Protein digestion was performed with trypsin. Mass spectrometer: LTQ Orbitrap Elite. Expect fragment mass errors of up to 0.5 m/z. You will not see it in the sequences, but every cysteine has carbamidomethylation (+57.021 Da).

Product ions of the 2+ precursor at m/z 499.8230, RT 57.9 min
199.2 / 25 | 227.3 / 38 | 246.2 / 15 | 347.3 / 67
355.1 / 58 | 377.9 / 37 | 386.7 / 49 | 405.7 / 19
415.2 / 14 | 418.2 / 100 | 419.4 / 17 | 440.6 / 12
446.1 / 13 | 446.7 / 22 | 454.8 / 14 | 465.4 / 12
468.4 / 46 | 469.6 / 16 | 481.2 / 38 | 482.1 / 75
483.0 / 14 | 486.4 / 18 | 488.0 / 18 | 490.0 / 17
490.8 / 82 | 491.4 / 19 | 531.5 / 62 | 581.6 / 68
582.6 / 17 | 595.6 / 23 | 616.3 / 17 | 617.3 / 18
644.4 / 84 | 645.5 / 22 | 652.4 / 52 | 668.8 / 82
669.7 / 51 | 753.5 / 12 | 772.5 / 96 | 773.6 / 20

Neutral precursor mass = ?
It comes to 997.631 Da, via (m/z − 1.00728) × 2.

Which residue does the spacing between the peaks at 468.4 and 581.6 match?
The residue mass of leucine or isoleucine (L/I) is 113.1, which matches the gap of 113.2.

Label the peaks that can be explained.
* 199.2 = a2+
* 227.3 = b2+
* 246.2 = y2+
* 347.3 = y3+
* 355.1 = b3+
* 386.7 = y7++
* 418.2 = y4+
* 419.4 = y4+ isotope
* 468.4 = b4+
* 490.8 = precursor-H2O++
* 531.5 = y5+
* 581.6 = b5+
* 582.6 = b5+ isotope
* 644.4 = y6+
* 645.5 = y6+ isotope
* 652.4 = b6+
* 753.5 = b7+
* 772.5 = y7+
* 773.6 = y7+ isotope

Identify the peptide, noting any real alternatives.
ILQLLATAR [0.99]

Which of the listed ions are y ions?
y2, y3, y4, y5, y6 and y7.

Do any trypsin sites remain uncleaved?
No site was missed.

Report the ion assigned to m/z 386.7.
The peak at m/z 386.7 is assigned to y7++, which represents the last 7 residues (QLLATAR), charge 2+.

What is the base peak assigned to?
Identity of m/z 418.2: y4+ - the last 4 residues (ATAR), charge 1+.